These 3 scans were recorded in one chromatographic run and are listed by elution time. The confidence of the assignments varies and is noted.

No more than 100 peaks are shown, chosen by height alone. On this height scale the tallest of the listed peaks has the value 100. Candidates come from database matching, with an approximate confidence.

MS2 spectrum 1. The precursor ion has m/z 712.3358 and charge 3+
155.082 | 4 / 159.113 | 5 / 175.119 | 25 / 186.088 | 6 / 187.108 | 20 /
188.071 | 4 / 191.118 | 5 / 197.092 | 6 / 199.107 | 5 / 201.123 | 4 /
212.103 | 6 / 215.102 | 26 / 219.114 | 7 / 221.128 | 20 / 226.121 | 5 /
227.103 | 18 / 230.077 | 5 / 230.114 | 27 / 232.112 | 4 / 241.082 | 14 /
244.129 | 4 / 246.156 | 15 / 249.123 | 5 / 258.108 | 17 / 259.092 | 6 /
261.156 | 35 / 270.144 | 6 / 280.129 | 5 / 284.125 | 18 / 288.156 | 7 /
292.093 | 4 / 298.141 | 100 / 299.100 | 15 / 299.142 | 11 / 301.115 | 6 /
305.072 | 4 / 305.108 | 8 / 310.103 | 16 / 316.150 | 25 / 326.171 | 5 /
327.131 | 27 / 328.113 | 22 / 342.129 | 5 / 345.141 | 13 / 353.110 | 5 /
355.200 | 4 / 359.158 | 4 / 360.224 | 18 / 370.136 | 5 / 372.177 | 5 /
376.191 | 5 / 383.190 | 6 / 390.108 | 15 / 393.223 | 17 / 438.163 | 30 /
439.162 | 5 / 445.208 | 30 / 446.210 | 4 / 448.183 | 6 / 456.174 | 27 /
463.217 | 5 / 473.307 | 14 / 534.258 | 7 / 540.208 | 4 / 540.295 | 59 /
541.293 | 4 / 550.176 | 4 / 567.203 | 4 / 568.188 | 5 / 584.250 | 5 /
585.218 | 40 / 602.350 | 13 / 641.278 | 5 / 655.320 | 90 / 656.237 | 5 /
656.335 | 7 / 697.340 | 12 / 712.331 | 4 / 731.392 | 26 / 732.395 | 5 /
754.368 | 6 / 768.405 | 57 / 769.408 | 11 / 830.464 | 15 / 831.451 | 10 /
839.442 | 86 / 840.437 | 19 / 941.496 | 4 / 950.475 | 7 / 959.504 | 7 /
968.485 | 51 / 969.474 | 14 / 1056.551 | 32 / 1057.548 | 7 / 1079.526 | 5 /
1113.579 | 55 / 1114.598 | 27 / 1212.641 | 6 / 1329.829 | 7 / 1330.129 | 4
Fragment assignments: y2 +NK at 261.156 | y3 +V at 360.224 | y4 +I at 473.307 | y5 +E at 602.350 | y6 +E at 731.392 | y7 +V at 830.464 | y8 +E at 959.504 | y9 +P at 1056.551 | y10 +G at 1113.579 | y11 +V at 1212.641 | b2 +(fo)-SV at 215.102 | b3 +T at 316.150 | b4 +F at 463.217 | b5 +A at 534.258 | y2-NH3 at 244.129 | y8-H2O at 941.496 | b2-H2O at 197.092 | b3-H2O at 298.141 | b4-H2O at 445.208 | a2 at 187.108 | a3 at 288.156 | precursor³⁺ at 712.331 | int GPE at 284.125 | int AND at 301.115 | int PEV at 326.171 | int EEI at 372.177 | int VGPE at 383.190 | int NDC(cam) at 390.108 | int FAND at 448.183 | int PEVEEI at 697.340 | b3-H2O iso1 at 299.142 | b4-H2O iso1 at 446.210 | y6 iso1 at 732.395 | y9 iso1 at 1057.548
Likeliest peptide: (fo)-SVTFANDC(cam)VGPEVEEIVNK
Probability: 0.85
Competing matches: another sequence or form 0.15
Monoisotopic mass: 2133.9889 Da
Error: -1.5 ppm
Matched intensity: 37%
Order taken from the database: S1-V2, N6-C8, N18-K19

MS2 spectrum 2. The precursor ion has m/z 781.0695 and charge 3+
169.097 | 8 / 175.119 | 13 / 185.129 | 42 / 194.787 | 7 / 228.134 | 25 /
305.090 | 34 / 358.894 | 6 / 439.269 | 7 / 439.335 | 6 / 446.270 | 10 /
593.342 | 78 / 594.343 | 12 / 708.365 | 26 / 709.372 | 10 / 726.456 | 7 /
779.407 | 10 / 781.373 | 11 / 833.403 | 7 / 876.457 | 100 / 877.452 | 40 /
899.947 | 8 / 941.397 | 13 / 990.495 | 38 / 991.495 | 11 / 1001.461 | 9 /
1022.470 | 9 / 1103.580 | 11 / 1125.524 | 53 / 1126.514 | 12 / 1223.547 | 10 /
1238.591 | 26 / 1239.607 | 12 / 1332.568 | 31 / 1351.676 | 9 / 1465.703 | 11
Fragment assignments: y1 +R at 175.119 | y4 +GLT at 446.270 | y5 +F at 593.342 | y6 +D at 708.365 | y7 +A at 779.407 | y8 +P at 876.457 | y9 +N at 990.495 | y10 +L at 1103.580 | y18²⁺ at 1022.470 | b2 +AI at 185.129 | b10 at 1125.524 | b11 +I at 1238.591 | b12 +L at 1351.676 | b13 +N at 1465.703 | y16-NH3²⁺ at 899.947 | int PA at 169.097 | int LN at 228.134 | y5 iso1 at 594.343 | y6 iso1 at 709.372 | y9 iso1 at 991.495
Likeliest peptide: AILNNPSTYEILNPADFGLTR, carrying a sodium ion in place of a proton (+21.982 Da) at an undetermined site
Probability: 0.90

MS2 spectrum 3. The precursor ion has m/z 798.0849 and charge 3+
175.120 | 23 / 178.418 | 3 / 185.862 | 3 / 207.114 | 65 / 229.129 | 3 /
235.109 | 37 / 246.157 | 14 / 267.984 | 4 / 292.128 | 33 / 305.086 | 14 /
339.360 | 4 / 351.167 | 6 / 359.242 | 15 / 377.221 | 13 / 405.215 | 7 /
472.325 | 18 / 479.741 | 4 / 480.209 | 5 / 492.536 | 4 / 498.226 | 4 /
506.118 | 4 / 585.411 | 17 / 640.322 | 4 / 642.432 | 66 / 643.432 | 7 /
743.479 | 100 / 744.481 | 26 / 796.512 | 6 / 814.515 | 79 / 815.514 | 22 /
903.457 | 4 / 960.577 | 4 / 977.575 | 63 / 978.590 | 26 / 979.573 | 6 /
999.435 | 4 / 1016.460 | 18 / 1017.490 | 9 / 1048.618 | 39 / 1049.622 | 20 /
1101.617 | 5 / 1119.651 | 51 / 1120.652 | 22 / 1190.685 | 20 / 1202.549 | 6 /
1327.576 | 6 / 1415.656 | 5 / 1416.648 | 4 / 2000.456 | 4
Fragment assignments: y1 +R at 175.120 | y2 +A at 246.157 | y3 +L at 359.242 | y4 +L at 472.325 | y5 +L at 585.411 | y6 +G at 642.432 | y7 +T at 743.479 | y8 +A at 814.515 | y9 +Y at 977.575 | y10 +A at 1048.618 | y11 +A at 1119.651 | y12 +A at 1190.685 | b2 +AY at 235.109 | b3 +G at 292.128 | b4 +I at 405.215 | b10 at 1016.460 | b11 +W at 1202.549 | b14 +AAA at 1415.656 | y2-NH3 at 229.129 | b10-NH3 at 999.435 | b13-NH3 at 1327.576 | a2 at 207.114 | a4 at 377.221 | y6 iso1 at 643.432 | y7 iso1 at 744.481 | y8 iso1 at 815.514 | y10 iso1 at 1049.622 | y11 iso1 at 1120.652 | b14 iso1 at 1416.648
Likeliest peptide: AYGIEN(-nh3)GLTNWAAAYATGLLLAR
Probability: 0.35
Competing matches: AYGIENGLTN(-nh3)WAAAYATGLLLAR 0.35; another sequence or form 0.30

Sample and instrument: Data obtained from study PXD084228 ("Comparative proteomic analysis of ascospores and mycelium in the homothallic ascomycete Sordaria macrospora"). Biological source: Sordaria macrospora. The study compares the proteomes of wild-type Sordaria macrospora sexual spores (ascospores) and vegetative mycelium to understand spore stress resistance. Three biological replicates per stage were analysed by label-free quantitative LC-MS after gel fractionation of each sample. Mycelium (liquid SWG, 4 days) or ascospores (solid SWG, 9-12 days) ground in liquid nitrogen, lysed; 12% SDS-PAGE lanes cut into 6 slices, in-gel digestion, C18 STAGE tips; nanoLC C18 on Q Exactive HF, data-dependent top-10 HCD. Sample conditions: genotype: wild type; medium: SWG medium. Protease: trypsin. Instrument used: Q Exactive HF. Fragmentation used: HCD.